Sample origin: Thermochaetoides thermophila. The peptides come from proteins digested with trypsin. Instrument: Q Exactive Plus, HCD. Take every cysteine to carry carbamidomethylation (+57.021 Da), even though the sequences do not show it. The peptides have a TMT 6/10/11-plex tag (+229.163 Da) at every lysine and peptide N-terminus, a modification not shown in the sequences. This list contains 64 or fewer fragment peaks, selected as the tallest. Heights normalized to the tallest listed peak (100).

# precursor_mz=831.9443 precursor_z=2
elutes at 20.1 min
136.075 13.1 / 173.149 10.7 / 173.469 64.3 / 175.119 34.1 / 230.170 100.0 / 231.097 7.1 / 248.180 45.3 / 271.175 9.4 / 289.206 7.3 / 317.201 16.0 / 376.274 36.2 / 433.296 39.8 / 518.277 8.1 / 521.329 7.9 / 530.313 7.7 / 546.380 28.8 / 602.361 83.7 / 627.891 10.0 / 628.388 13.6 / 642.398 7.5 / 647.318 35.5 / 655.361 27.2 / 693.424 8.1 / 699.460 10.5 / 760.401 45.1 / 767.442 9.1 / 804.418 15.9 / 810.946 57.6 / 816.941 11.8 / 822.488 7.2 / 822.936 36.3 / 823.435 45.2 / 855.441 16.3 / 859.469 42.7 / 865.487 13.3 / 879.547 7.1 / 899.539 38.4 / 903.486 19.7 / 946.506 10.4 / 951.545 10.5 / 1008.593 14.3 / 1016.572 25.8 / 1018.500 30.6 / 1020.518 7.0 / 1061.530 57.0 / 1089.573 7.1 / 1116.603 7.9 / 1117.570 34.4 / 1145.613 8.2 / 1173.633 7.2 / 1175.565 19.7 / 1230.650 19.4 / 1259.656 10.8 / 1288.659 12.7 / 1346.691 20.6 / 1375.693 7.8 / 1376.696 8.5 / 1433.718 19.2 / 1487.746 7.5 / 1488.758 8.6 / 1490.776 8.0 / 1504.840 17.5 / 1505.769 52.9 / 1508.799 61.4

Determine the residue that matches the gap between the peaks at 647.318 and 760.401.
For a gap of 113.083, the match is leucine or isoleucine (L/I), with residue mass 113.084.

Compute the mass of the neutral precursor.
1661.874 Da, which is the difference m/z − 1.00728 multiplied by 2.

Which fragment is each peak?
mz,ion
175.119,y1
230.170,cleaved tag
271.175,y2-NH3
289.206,a1
317.201,b1
518.277,b3
602.361,y5
647.318,b4
760.401,b5
804.418,y7
822.936,precursor-H2O++
823.435,precursor-NH3++
859.469,b6
903.486,y8
946.506,b7
1016.572,y9
1061.530,b8
1145.613,y10
1175.565,b9
1259.656,y11
1288.659,b10
1346.691,y12
1375.693,b11
1376.696,b11 isotope
1488.758,b12

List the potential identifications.
SSNELVSDNLSIR
P(correct): 99%

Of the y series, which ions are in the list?
y1, y5, y7, y8, y9, y10, y11 and y12.

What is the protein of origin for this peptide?
Phosphatase-like protein (CTHT_0021450, G0S3J2, Chaetomium thermophilum), residues 495 to 507.